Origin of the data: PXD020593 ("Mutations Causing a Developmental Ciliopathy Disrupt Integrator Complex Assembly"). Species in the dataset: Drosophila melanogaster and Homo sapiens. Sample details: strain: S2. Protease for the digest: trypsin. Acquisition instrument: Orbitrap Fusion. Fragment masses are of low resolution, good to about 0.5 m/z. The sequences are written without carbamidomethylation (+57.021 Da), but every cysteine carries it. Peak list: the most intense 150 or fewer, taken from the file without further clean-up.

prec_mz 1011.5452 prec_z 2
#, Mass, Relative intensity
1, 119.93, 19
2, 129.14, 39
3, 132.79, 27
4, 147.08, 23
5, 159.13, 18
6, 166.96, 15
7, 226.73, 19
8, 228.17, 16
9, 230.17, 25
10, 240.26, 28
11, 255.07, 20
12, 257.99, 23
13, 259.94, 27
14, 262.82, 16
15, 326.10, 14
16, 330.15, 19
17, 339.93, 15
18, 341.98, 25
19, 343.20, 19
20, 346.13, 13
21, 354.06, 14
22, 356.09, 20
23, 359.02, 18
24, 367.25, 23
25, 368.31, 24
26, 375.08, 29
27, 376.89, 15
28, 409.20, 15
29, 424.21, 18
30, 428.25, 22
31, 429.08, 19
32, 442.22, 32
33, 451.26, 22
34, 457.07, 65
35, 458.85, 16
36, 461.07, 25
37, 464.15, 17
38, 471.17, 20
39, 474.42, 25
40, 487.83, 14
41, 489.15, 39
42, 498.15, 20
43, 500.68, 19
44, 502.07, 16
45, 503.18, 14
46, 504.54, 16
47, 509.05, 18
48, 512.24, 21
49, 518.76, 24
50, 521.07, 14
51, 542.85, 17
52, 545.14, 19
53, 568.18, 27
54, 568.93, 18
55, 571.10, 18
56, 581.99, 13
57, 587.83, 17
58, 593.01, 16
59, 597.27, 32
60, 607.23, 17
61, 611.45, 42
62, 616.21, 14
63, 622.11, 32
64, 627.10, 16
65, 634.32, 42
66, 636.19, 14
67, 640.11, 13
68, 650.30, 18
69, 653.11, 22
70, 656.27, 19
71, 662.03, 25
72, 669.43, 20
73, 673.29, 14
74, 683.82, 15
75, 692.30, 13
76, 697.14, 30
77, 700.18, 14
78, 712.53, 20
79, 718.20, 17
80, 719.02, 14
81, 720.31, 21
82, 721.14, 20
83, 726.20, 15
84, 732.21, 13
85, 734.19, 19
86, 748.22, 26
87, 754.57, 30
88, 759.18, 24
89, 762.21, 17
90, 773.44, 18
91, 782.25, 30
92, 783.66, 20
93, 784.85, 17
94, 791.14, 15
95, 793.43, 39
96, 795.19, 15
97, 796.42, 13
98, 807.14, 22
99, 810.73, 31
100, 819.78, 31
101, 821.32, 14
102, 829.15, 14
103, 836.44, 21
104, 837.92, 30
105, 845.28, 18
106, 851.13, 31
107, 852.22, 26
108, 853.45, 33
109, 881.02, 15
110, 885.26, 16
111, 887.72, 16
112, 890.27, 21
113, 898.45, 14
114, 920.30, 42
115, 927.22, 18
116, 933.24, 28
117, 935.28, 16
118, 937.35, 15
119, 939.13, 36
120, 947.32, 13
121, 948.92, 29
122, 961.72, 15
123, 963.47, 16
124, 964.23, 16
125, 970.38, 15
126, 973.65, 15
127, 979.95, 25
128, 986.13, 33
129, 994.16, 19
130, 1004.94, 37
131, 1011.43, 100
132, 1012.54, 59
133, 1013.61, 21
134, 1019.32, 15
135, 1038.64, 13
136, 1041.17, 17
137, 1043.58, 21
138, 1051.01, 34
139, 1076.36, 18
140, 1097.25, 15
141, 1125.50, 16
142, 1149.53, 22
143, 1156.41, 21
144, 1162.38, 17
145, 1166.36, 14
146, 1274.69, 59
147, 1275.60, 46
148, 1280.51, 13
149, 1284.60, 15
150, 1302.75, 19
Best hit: MPLDYQPFLGLILTCLK
Chance of being right: 0.90
Runners-up: none
Mods: only the fixed ones
Chemical formula: C95H152N20O24S2
Monoisotopic mass: 2021.0730 Da
Precursor mass error: +1.4 ppm
Share of listed intensity explained: 10%
Backbone bonds with an ion: 8 of 16
Source protein: Mediator of RNA polymerase II transcription subunit 12 (kto, Q9VW47)
Location: 1623-1639
Measured neutral mass: 2021.076 Da
Annotated peaks: 457.07 b_4+; 1274.69 y_11+; 634.32 y_5+; 748.22 b_6+; 341.98 b_3+; 147.08 y_1+; 783.66 y_13++; 119.93 imm(F); 845.28 b_7+; 1162.38 b_10+; 521.07 y_4+